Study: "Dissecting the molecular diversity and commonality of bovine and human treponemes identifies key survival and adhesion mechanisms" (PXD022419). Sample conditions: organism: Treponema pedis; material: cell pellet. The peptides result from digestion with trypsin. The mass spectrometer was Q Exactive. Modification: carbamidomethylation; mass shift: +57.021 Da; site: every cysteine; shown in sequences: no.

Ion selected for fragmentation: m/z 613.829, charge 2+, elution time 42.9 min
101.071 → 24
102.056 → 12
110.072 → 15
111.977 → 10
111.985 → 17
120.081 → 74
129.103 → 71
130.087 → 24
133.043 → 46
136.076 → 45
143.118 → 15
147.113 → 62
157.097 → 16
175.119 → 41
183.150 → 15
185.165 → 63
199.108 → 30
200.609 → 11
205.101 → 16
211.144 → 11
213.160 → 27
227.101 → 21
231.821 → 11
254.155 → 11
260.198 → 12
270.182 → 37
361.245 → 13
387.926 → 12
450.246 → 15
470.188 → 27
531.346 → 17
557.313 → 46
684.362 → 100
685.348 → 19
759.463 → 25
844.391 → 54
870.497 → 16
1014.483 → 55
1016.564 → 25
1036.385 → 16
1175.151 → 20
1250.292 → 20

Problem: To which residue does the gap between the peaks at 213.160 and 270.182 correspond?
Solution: A difference of 57.022 is observed; it matches glycine (G), residue mass 57.021.

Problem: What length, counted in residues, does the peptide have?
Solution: The peptide has 10 residues.

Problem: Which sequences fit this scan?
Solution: VLGLCPHFQR
Match confidence: confident

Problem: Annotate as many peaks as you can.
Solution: 684.362 [y5]; 120.081 [Imm-F]; 185.165 [a2]; 1014.483 [y8]; 844.391 [y6]; 133.043 [Imm-C(cam)]; 175.119 [y1]; 270.182 [b3]; 213.160 [b2]; 101.071 [Imm-Q]; 110.072 [Imm-H]; 450.246 [y3]

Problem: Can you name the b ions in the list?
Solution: b2 and b3.

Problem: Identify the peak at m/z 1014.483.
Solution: The peak at m/z 1014.483 is the ion y8, which here means the last 8 residues (GLCPHFQR), charge 1+.